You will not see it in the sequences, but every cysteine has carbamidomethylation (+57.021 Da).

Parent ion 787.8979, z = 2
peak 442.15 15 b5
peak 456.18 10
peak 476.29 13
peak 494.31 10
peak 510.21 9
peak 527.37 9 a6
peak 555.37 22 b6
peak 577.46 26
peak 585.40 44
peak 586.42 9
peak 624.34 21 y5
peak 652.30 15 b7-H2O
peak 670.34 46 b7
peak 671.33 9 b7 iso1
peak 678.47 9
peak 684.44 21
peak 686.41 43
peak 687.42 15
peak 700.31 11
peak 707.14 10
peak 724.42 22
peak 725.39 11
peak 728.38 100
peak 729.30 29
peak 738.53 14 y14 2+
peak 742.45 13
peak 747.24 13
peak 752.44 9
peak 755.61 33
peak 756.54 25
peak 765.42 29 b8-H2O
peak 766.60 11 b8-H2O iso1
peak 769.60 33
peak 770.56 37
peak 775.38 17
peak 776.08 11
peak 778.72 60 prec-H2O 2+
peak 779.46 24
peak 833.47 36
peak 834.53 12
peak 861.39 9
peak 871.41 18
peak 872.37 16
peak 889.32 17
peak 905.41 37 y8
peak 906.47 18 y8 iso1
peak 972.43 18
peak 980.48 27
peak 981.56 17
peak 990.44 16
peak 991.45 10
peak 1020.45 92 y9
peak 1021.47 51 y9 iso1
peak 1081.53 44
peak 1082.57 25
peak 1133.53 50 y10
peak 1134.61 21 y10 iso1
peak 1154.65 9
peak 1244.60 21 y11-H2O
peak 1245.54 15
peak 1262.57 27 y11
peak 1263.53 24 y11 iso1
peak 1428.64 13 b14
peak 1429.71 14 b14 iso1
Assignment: VGGVEIDIPAMM(ox)AQK
Estimated confidence: probable, 85%
Could also be: VGGVEIDIPAM(ox)MAQK (outside chance, 15%)
PTMs: oxidation on M12
Calculated monoisotopic mass: 1573.7844 Da
Error: -2.0 ppm
Share of listed intensity explained: 41%
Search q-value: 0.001
Protein: Dihydrolipoyl dehydrogenase (KP509_15G030200, A0A8T2T6V8)
Residues: 124-138

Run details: Species: Ceratopteris richardii. Frozen fronds powdered, extracted in Tris/NaCl/NP40 buffer, fractionated by SEC (BioSep SEC-s4000), SP3 bead digestion with trypsin, C18 desalting, Orbitrap Fusion data-dependent CID, 75 min gradient. The sample: run type: fraction series; material: frond extract; extract: native extract, size exclusion chromatography. Proteolysis was carried out with trypsin. Note that the instrument was Orbitrap Fusion. Fragment m/z values are accurate only to about 0.5.